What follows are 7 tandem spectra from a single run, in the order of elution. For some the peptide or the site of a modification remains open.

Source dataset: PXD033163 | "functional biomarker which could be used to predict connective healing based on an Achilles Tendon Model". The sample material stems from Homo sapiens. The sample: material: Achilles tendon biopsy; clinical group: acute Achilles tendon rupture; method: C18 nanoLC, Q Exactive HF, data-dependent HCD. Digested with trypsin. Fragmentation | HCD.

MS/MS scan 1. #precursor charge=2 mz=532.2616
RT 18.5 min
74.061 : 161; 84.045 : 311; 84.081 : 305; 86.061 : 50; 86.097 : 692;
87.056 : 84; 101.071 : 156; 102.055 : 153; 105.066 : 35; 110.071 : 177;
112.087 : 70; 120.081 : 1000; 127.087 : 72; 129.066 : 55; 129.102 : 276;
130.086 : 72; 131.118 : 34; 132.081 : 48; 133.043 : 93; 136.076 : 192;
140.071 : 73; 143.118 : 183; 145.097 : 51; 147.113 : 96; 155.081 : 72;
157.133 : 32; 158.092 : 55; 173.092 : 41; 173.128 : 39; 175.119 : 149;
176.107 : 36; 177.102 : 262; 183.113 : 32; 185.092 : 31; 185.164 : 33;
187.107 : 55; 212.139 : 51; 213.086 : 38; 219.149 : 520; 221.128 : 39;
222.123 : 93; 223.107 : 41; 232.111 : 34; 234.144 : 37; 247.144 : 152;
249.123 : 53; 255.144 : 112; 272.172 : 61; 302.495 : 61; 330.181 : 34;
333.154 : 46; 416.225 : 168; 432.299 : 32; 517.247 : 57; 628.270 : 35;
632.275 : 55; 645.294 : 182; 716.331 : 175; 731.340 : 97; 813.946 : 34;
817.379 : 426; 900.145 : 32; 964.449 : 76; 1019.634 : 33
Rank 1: VFTANDSGPR (confidence 99%)
Formula: C45H70N14O16 | Precursor error: -0.7 ppm | Share of listed intensity explained: 43%
Labelled peaks:
74.061 : 161 (imm(T)); 84.045 : 311 (none); 84.081 : 305 (none); 86.061 : 50 (none); 86.097 : 692 (none);
87.056 : 84 (imm(N)); 101.071 : 156 (none); 102.055 : 153 (none); 105.066 : 35 (none); 110.071 : 177 (none);
112.087 : 70 (imm(R-NH3)); 120.081 : 1000 (imm(F)); 127.087 : 72 (none); 129.066 : 55 (none); 129.102 : 276 (none);
130.086 : 72 (none); 131.118 : 34 (none); 132.081 : 48 (none); 133.043 : 93 (none); 136.076 : 192 (none);
140.071 : 73 (none); 143.118 : 183 (none); 145.097 : 51 (none); 147.113 : 96 (none); 155.081 : 72 (none);
157.133 : 32 (none); 158.092 : 55 (y1-NH3); 173.092 : 41 (none); 173.128 : 39 (none); 175.119 : 149 (y1);
176.107 : 36 (none); 177.102 : 262 (none); 183.113 : 32 (none); 185.092 : 31 (none); 185.164 : 33 (none);
187.107 : 55 (none); 212.139 : 51 (none); 213.086 : 38 (none); 219.149 : 520 (a2); 221.128 : 39 (none);
222.123 : 93 (none); 223.107 : 41 (none); 232.111 : 34 (none); 234.144 : 37 (none); 247.144 : 152 (b2);
249.123 : 53 (none); 255.144 : 112 (y2-NH3); 272.172 : 61 (y2); 302.495 : 61 (none); 330.181 : 34 (b3-H2O);
333.154 : 46 (none); 416.225 : 168 (y4); 432.299 : 32 (none); 517.247 : 57 (none); 628.270 : 35 (y6-NH3);
632.275 : 55 (none); 645.294 : 182 (y6); 716.331 : 175 (y7); 731.340 : 97 (none); 813.946 : 34 (none);
817.379 : 426 (y8); 900.145 : 32 (none); 964.449 : 76 (y9); 1019.634 : 33 (none)

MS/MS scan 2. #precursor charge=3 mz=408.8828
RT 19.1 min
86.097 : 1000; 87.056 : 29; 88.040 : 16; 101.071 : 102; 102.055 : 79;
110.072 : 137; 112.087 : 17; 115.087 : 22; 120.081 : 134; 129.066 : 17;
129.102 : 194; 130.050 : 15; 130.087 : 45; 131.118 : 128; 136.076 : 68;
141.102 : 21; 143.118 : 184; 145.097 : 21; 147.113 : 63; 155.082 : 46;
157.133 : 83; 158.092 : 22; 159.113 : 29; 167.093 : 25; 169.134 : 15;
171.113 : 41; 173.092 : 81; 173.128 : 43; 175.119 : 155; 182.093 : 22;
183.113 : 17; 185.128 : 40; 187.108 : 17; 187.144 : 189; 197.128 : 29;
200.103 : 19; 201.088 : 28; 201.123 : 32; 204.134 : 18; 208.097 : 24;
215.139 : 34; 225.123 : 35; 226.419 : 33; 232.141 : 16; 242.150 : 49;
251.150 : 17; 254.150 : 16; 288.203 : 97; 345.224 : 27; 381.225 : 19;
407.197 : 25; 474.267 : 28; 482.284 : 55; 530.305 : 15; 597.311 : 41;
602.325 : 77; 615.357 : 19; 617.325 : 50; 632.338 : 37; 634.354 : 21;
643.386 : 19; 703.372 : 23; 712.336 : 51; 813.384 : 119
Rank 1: LQAVTDDH(cam)IR (confidence 75%)
Labelled peaks:
86.097 : 1000 (imm(L/I)); 87.056 : 29 (none); 88.040 : 16 (imm(D)); 101.071 : 102 (imm(Q)); 102.055 : 79 (none);
110.072 : 137 (imm(H)); 112.087 : 17 (imm(R-NH3)); 115.087 : 22 (none); 120.081 : 134 (none); 129.066 : 17 (none);
129.102 : 194 (none); 130.050 : 15 (none); 130.087 : 45 (none); 131.118 : 128 (none); 136.076 : 68 (none);
141.102 : 21 (none); 143.118 : 184 (int(AV-CO)); 145.097 : 21 (none); 147.113 : 63 (none); 155.082 : 46 (none);
157.133 : 83 (none); 158.092 : 22 (y1-NH3); 159.113 : 29 (none); 167.093 : 25 (none); 169.134 : 15 (none);
171.113 : 41 (int(AV)); 173.092 : 81 (none); 173.128 : 43 (int(VT-CO)); 175.119 : 155 (y1); 182.093 : 22 (none);
183.113 : 17 (int(VT-H2O)); 185.128 : 40 (none); 187.108 : 17 (none); 187.144 : 189 (none); 197.128 : 29 (none);
200.103 : 19 (int(QA)); 201.088 : 28 (none); 201.123 : 32 (int(VT)); 204.134 : 18 (none); 208.097 : 24 (none);
215.139 : 34 (none); 225.123 : 35 (b2-NH3); 226.419 : 33 (none); 232.141 : 16 (none); 242.150 : 49 (b2);
251.150 : 17 (none); 254.150 : 16 (none); 288.203 : 97 (y2); 345.224 : 27 (none); 381.225 : 19 (none);
407.197 : 25 (y6^2+); 474.267 : 28 (none); 482.284 : 55 (y3); 530.305 : 15 (none); 597.311 : 41 (y4);
602.325 : 77 (none); 615.357 : 19 (none); 617.325 : 50 (none); 632.338 : 37 (none); 634.354 : 21 (none);
643.386 : 19 (none); 703.372 : 23 (none); 712.336 : 51 (y5); 813.384 : 119 (y6)

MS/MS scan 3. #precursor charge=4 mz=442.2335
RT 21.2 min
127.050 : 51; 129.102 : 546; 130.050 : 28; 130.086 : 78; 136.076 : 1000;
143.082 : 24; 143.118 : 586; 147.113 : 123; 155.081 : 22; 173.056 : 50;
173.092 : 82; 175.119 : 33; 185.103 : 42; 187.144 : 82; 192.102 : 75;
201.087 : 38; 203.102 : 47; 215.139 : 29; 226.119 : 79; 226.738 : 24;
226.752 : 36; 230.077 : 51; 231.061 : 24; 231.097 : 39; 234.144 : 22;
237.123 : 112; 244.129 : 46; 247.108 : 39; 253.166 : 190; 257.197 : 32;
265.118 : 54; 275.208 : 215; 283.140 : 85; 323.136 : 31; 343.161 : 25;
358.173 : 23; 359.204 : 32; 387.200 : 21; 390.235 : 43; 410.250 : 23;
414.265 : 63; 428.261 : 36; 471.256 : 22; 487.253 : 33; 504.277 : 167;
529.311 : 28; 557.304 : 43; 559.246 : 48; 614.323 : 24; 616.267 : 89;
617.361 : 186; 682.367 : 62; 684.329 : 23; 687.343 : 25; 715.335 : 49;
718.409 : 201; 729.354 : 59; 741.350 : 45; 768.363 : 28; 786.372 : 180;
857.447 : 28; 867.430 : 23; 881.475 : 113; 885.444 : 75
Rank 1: (cam)-LRTEGDGVYTLNDKK (confidence 65%)
Labelled peaks:
127.050 : 51 (none); 129.102 : 546 (y1-H2O); 130.050 : 28 (none); 130.086 : 78 (y1-NH3); 136.076 : 1000 (imm(Y));
143.082 : 24 (none); 143.118 : 586 (a1); 147.113 : 123 (y1); 155.081 : 22 (none); 173.056 : 50 (int(GD));
173.092 : 82 (none); 175.119 : 33 (none); 185.103 : 42 (none); 187.144 : 82 (int(TL-CO)); 192.102 : 75 (none);
201.087 : 38 (none); 203.102 : 47 (int(TE-CO)); 215.139 : 29 (int(TL)); 226.119 : 79 (none); 226.738 : 24 (none);
226.752 : 36 (none); 230.077 : 51 (int(ND)); 231.061 : 24 (none); 231.097 : 39 (int(TE)); 234.144 : 22 (none);
237.123 : 112 (int(YT-CO)); 244.129 : 46 (y4-NH3^2+); 247.108 : 39 (int(YT-H2O)); 253.166 : 190 (none); 257.197 : 32 (y2-H2O);
265.118 : 54 (int(YT)); 275.208 : 215 (y2); 283.140 : 85 (none); 323.136 : 31 (none); 343.161 : 25 (int(LND));
358.173 : 23 (int(NDK)); 359.204 : 32 (none); 387.200 : 21 (int(RTE)); 390.235 : 43 (y3); 410.250 : 23 (b3-H2O);
414.265 : 63 (none); 428.261 : 36 (b3); 471.256 : 22 (int(LNDK)); 487.253 : 33 (y4-NH3); 504.277 : 167 (y4);
529.311 : 28 (a4); 557.304 : 43 (b4); 559.246 : 48 (none); 614.323 : 24 (b5); 616.267 : 89 (none);
617.361 : 186 (y5); 682.367 : 62 (none); 684.329 : 23 (none); 687.343 : 25 (none); 715.335 : 49 (none);
718.409 : 201 (y6); 729.354 : 59 (b6); 741.350 : 45 (none); 768.363 : 28 (b7-H2O); 786.372 : 180 (b7);
857.447 : 28 (a8); 867.430 : 23 (b8-H2O); 881.475 : 113 (y7); 885.444 : 75 (b8)

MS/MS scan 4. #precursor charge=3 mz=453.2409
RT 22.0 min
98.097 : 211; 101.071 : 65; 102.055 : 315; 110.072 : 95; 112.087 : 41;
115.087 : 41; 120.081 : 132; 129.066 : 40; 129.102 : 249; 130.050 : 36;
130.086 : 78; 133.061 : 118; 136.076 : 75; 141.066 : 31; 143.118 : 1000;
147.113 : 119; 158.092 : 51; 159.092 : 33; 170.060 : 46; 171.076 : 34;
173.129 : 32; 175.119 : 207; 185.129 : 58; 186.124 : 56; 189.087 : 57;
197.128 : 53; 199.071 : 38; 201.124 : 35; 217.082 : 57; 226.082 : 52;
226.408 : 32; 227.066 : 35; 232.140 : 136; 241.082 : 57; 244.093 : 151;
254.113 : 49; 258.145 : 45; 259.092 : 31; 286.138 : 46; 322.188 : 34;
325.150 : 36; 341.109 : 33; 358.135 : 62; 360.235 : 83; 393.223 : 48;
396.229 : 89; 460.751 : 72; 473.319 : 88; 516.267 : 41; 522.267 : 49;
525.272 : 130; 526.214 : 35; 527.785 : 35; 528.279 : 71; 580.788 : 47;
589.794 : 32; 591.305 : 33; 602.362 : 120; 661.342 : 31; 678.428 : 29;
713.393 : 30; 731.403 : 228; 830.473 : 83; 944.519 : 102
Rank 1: (cam)-IDQNVEELKGR (confidence 70%); else ID(cam)QNVEELKGR (confidence 5%)
The site of the modification is ambiguous.
Labelled peaks, taking the likeliest candidate:
98.097 : 211 (none); 101.071 : 65 (imm(Q)); 102.055 : 315 (imm(E)); 110.072 : 95 (none); 112.087 : 41 (imm(R-NH3));
115.087 : 41 (none); 120.081 : 132 (none); 129.066 : 40 (none); 129.102 : 249 (none); 130.050 : 36 (none);
130.086 : 78 (none); 133.061 : 118 (none); 136.076 : 75 (none); 141.066 : 31 (none); 143.118 : 1000 (a1);
147.113 : 119 (none); 158.092 : 51 (y1-NH3); 159.092 : 33 (none); 170.060 : 46 (none); 171.076 : 34 (none);
173.129 : 32 (none); 175.119 : 207 (y1); 185.129 : 58 (none); 186.124 : 56 (int(KG)); 189.087 : 57 (none);
197.128 : 53 (none); 199.071 : 38 (none); 201.124 : 35 (none); 217.082 : 57 (none); 226.082 : 52 (none);
226.408 : 32 (none); 227.066 : 35 (none); 232.140 : 136 (y2); 241.082 : 57 (int(EE-H2O)); 244.093 : 151 (int(DQ));
254.113 : 49 (none); 258.145 : 45 (a2); 259.092 : 31 (int(EE)); 286.138 : 46 (b2); 322.188 : 34 (none);
325.150 : 36 (none); 341.109 : 33 (none); 358.135 : 62 (int(DQN)); 360.235 : 83 (y3); 393.223 : 48 (none);
396.229 : 89 (none); 460.751 : 72 (none); 473.319 : 88 (y4); 516.267 : 41 (none); 522.267 : 49 (none);
525.272 : 130 (none); 526.214 : 35 (none); 527.785 : 35 (y9-H2O^2+); 528.279 : 71 (y9-NH3^2+); 580.788 : 47 (none);
589.794 : 32 (none); 591.305 : 33 (none); 602.362 : 120 (y5); 661.342 : 31 (none); 678.428 : 29 (none);
713.393 : 30 (y6-H2O); 731.403 : 228 (y6); 830.473 : 83 (y7); 944.519 : 102 (y8)

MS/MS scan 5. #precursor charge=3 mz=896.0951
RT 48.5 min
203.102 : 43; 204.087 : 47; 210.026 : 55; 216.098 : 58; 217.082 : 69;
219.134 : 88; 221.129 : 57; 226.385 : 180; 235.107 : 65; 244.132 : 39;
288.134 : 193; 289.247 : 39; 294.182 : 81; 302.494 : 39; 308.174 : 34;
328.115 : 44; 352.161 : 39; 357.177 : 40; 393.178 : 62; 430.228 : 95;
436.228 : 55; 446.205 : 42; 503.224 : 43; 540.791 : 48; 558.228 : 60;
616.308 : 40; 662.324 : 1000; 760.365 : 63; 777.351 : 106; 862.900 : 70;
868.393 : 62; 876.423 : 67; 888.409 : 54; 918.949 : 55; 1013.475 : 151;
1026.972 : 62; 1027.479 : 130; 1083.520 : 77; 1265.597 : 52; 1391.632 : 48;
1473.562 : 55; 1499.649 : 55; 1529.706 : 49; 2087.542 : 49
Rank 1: GTFSQLSELH(cam)C(cam)DKLHVDPENFR (confidence 35%)
Labelled peaks:
203.102 : 43 (none); 204.087 : 47 (none); 210.026 : 55 (none); 216.098 : 58 (int(SQ)); 217.082 : 69 (int(SE));
219.134 : 88 (none); 221.129 : 57 (none); 226.385 : 180 (none); 235.107 : 65 (int(FS)); 244.132 : 39 (none);
288.134 : 193 (b3-H2O); 289.247 : 39 (none); 294.182 : 81 (none); 302.494 : 39 (none); 308.174 : 34 (int(LH(cam)));
328.115 : 44 (none); 352.161 : 39 (int(HVD)); 357.177 : 40 (none); 393.178 : 62 (b4); 430.228 : 95 (none);
436.228 : 55 (y3); 446.205 : 42 (none); 503.224 : 43 (b5-H2O); 540.791 : 48 (none); 558.228 : 60 (none);
616.308 : 40 (b6-H2O); 662.324 : 1000 (y5); 760.365 : 63 (none); 777.351 : 106 (y6); 862.900 : 70 (none);
868.393 : 62 (none); 876.423 : 67 (y7); 888.409 : 54 (none); 918.949 : 55 (y14^2+); 1013.475 : 151 (y8);
1026.972 : 62 (y16^2+); 1027.479 : 130 (y16^2+ 13C); 1083.520 : 77 (y17^2+); 1265.597 : 52 (none); 1391.632 : 48 (none);
1473.562 : 55 (none); 1499.649 : 55 (none); 1529.706 : 49 (y12); 2087.542 : 49 (none)

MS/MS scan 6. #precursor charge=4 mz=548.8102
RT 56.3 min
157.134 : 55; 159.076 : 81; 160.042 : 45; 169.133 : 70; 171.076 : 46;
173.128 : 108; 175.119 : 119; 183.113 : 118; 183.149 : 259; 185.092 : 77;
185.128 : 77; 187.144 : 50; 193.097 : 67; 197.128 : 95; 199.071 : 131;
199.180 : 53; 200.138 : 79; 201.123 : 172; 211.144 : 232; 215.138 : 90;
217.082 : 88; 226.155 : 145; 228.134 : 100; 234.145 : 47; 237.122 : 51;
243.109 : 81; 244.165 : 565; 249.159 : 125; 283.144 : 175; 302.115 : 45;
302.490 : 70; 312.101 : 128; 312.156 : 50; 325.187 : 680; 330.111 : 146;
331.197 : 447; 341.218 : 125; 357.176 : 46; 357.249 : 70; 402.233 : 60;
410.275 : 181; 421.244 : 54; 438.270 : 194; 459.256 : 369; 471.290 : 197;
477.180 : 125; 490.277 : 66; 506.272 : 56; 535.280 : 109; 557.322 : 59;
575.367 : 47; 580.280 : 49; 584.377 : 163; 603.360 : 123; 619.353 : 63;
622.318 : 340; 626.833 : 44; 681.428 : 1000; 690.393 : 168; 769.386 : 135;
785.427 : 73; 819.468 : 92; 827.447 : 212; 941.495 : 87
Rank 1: (cam)-RLYLSHNQLSEIPLNLPK (confidence 70%)
Labelled peaks:
157.134 : 55 (none); 159.076 : 81 (none); 160.042 : 45 (none); 169.133 : 70 (none); 171.076 : 46 (none);
173.128 : 108 (none); 175.119 : 119 (none); 183.113 : 118 (none); 183.149 : 259 (none); 185.092 : 77 (none);
185.128 : 77 (none); 187.144 : 50 (none); 193.097 : 67 (none); 197.128 : 95 (none); 199.071 : 131 (none);
199.180 : 53 (none); 200.138 : 79 (none); 201.123 : 172 (none); 211.144 : 232 (none); 215.138 : 90 (none);
217.082 : 88 (none); 226.155 : 145 (y2-H2O); 228.134 : 100 (none); 234.145 : 47 (none); 237.122 : 51 (none);
243.109 : 81 (none); 244.165 : 565 (y2); 249.159 : 125 (none); 283.144 : 175 (none); 302.115 : 45 (none);
302.490 : 70 (none); 312.101 : 128 (none); 312.156 : 50 (none); 325.187 : 680 (int(PLN)); 330.111 : 146 (none);
331.197 : 447 (none); 341.218 : 125 (y6^2+); 357.176 : 46 (none); 357.249 : 70 (y3); 402.233 : 60 (none);
410.275 : 181 (none); 421.244 : 54 (none); 438.270 : 194 (int(IPLN)); 459.256 : 369 (none); 471.290 : 197 (y4);
477.180 : 125 (none); 490.277 : 66 (b3); 506.272 : 56 (none); 535.280 : 109 (b8^2+); 557.322 : 59 (none);
575.367 : 47 (a4); 580.280 : 49 (none); 584.377 : 163 (y5); 603.360 : 123 (b4); 619.353 : 63 (none);
622.318 : 340 (none); 626.833 : 44 (none); 681.428 : 1000 (y6); 690.393 : 168 (b5); 769.386 : 135 (none);
785.427 : 73 (none); 819.468 : 92 (none); 827.447 : 212 (b6); 941.495 : 87 (b7)

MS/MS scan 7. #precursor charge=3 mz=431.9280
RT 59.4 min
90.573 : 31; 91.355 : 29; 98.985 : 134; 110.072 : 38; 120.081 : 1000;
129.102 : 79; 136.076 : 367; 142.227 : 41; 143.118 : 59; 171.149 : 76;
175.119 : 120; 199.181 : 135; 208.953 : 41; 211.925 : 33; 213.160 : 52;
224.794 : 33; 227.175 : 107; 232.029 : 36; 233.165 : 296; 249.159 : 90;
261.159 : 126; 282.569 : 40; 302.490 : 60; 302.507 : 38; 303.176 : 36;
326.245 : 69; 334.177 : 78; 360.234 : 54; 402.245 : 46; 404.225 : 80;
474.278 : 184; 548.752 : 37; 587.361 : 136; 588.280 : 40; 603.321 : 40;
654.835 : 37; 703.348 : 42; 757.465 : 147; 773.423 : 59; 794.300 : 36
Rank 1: FLLYGLLGGK(cam)R (confidence 70%)
Labelled peaks:
90.573 : 31 (none); 91.355 : 29 (none); 98.985 : 134 (none); 110.072 : 38 (none); 120.081 : 1000 (imm(F));
129.102 : 79 (none); 136.076 : 367 (imm(Y)); 142.227 : 41 (none); 143.118 : 59 (none); 171.149 : 76 (none);
175.119 : 120 (y1); 199.181 : 135 (int(LL-CO)); 208.953 : 41 (none); 211.925 : 33 (none); 213.160 : 52 (none);
224.794 : 33 (none); 227.175 : 107 (int(LL)); 232.029 : 36 (none); 233.165 : 296 (a2); 249.159 : 90 (none);
261.159 : 126 (b2); 282.569 : 40 (none); 302.490 : 60 (none); 302.507 : 38 (none); 303.176 : 36 (none);
326.245 : 69 (none); 334.177 : 78 (int(LYG)); 360.234 : 54 (y2); 402.245 : 46 (none); 404.225 : 80 (none);
474.278 : 184 (y4); 548.752 : 37 (none); 587.361 : 136 (y5); 588.280 : 40 (none); 603.321 : 40 (none);
654.835 : 37 (none); 703.348 : 42 (none); 757.465 : 147 (y7); 773.423 : 59 (none); 794.300 : 36 (none)